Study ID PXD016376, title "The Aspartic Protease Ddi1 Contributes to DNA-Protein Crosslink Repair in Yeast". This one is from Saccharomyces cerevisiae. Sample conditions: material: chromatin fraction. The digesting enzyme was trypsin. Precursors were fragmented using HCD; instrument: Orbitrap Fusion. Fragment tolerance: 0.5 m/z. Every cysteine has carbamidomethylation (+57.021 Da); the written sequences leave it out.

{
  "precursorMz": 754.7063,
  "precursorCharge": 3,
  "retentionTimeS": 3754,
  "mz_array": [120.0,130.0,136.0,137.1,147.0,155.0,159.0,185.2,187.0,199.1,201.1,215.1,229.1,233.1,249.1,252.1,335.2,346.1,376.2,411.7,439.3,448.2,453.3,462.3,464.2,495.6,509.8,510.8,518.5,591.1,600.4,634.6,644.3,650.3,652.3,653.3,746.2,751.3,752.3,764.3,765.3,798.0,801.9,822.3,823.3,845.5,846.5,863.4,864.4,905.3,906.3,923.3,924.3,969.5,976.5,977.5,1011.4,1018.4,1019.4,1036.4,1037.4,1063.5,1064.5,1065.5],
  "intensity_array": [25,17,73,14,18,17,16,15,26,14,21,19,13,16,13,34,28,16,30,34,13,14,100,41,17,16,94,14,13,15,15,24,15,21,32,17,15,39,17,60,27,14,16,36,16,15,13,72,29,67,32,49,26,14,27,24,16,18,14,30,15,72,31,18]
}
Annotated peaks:
147.0 y1 +K
335.2 y3 +ST
464.2 y4 +E
650.3 y5 +W
764.3 y6 +N
863.4 y7 +V
976.5 y8 +L
1063.5 y9 +S
252.1 b2 +HN
652.3 b6
751.3 b7 +V
376.2 b7++
822.3 b8 +A
411.7 b8++
923.3 b9 +T
462.3 b9++
1036.4 b10 +L
600.4 b11++ +Y
130.0 y1-NH3
509.8 b10-H2O++
798.0 b15-H2O++
136.0 immonium Y
159.0 immonium W
653.3 b6 isotope
752.3 b7 isotope
765.3 y6 isotope
823.3 b8 isotope
864.4 y7 isotope
924.3 b9 isotope
1037.4 b10 isotope
1064.5 y9 isotope
Assignment: HNPTSDVATLYSLVNWESTK, probability 0.99
Mods: none; Formula: C100H152N26O34; Explained intensity: 60%; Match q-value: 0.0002; Source protein: Methylthioribose-1-phosphate isomerase (MRI1, Q06489); Species: Saccharomyces cerevisiae; Order not fixed by the main ion series: H1-N2, P3-D6, S18-T19